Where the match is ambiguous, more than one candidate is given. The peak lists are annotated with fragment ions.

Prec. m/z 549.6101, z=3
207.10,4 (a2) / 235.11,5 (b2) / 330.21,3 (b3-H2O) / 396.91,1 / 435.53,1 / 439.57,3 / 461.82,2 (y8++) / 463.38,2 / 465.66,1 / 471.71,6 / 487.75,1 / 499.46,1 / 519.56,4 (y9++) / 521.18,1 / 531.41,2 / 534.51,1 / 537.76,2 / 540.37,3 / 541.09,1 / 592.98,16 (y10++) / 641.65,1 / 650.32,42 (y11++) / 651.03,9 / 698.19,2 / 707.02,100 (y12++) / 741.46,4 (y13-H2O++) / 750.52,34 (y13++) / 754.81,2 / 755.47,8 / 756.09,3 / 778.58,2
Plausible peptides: {"FSIDFDESQSIGK[Label:13C(6)15N(2)]R[Label:13C(6)15N(4)]": "99%"}
Modified residues: a heavy SILAC label on K13 and a heavy SILAC label on R14
Molecular formula: C59[13C]12H109N13[15N]6O25
Bond coverage: 6 of 13
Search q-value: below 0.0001
Protein match: Glycine--tRNA ligase (glyQS, A6QHA8)
Residues: 397-410
Neutral mass: 1645.808 Da
Order not fixed by the main ion series: E7-R14

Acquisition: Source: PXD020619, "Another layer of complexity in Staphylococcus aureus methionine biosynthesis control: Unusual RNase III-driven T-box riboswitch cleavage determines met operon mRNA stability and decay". The sample analysed here came from Staphylococcus aureus subsp. aureus str. Newman. The proteins underwent trypsin digestion. The fragments were produced by CID. Fragments were measured at unit resolution, so match them within 0.5 m/z.